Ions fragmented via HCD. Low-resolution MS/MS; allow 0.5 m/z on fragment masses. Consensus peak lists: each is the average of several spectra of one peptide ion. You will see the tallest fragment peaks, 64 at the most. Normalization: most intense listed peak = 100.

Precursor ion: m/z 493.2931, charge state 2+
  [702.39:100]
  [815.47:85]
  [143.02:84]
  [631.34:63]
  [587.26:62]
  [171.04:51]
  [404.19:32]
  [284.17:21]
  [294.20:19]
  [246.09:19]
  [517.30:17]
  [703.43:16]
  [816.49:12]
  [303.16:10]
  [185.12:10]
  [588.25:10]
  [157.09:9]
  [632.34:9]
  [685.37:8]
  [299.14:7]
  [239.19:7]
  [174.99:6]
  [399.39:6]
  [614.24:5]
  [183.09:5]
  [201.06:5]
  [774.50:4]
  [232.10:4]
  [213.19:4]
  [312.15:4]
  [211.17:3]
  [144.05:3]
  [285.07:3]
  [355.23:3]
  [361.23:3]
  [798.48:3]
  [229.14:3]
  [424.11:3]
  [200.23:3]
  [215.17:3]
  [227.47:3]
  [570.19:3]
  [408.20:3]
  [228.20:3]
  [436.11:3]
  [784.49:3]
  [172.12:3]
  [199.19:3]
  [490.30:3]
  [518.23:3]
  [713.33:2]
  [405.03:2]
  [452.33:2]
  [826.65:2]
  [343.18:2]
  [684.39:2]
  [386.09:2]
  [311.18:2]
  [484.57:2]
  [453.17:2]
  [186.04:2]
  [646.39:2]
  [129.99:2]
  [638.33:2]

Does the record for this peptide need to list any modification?
No, none.

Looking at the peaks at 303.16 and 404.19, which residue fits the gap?
The peaks are 101.03 apart, matching threonine (T) with residue mass 101.05.

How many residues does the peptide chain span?
10 residues.

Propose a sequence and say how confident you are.
AVLANLTAGR - 99%

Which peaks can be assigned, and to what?
143.02 a2
157.09 y1-H2O
171.04 b2
215.17 y2-NH3
232.10 y2
284.17 b3
303.16 y3
355.23 b4
404.19 y4
405.03 y4+i
452.33 b5-NH3
517.30 y5
518.23 y5+i
631.34 y6
632.34 y6+i
684.39 y7-H2O
685.37 y7-NH3
702.39 y7
703.43 y7+i
798.48 y8-NH3
815.47 y8
816.49 y8+i

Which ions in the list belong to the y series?
y2, y3, y4, y5, y6, y7 and y8.